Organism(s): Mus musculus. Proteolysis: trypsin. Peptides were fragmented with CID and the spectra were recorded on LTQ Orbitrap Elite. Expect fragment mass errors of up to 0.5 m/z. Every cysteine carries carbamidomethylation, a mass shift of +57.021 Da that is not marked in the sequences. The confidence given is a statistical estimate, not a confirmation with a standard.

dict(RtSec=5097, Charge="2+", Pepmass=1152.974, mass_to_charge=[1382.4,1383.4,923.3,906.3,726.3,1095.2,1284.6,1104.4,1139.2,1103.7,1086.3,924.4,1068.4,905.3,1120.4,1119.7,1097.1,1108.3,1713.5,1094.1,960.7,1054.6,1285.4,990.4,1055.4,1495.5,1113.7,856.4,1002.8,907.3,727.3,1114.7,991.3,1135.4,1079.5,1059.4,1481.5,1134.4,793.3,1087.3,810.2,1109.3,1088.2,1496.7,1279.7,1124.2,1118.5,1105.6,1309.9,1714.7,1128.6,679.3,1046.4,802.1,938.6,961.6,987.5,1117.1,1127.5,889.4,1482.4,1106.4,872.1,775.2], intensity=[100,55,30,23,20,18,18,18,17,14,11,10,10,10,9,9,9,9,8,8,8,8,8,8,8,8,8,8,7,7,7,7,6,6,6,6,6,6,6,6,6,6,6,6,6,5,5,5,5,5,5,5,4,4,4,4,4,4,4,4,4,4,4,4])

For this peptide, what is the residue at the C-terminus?
Arginine [R].

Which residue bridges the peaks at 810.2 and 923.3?
Measured gap 113.1 versus residue mass 113.1: a match to leucine or isoleucine (L/I).

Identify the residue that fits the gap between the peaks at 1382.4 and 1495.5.
Peak-to-peak difference 113.1; matches leucine or isoleucine (L/I), residue mass 113.1.

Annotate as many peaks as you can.
ion	m/z
y6	726.3
y8	990.4
y10	1285.4
y11	1382.4
y12	1495.5
y14	1713.5
b5	679.3
b6	810.2
b7	923.3
y9-H3PO4	1059.4
y11-H3PO4	1284.6
b6-NH3	793.3
b7-H2O	905.3
b7-NH3	906.3
b12-H3PO4	1481.5
a9	1120.4
p-H3PO4^2	1104.4
y6 M+1	727.3
b7-NH3 M+1	907.3
b7 M+1	924.4
y8 M+1	991.3
y11 M+1	1383.4
b12-H3PO4 M+1	1482.4
y12 M+1	1496.7
y14 M+1	1714.7

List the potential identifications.
1) NWYQSMIPQS(+79.97)PS(+79.97)PPLDER	99%

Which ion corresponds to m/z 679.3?
m/z 679.3: b5, the first 5 residues (NWYQS), charge 1+.

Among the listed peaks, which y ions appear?
y6, y8, y10, y11, y12 and y14.

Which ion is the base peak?
The ion y11 accounts for m/z 1382.4: the last 11 residues (PQSPSPPLDER), charge 1+.

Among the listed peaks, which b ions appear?
b5, b6 and b7.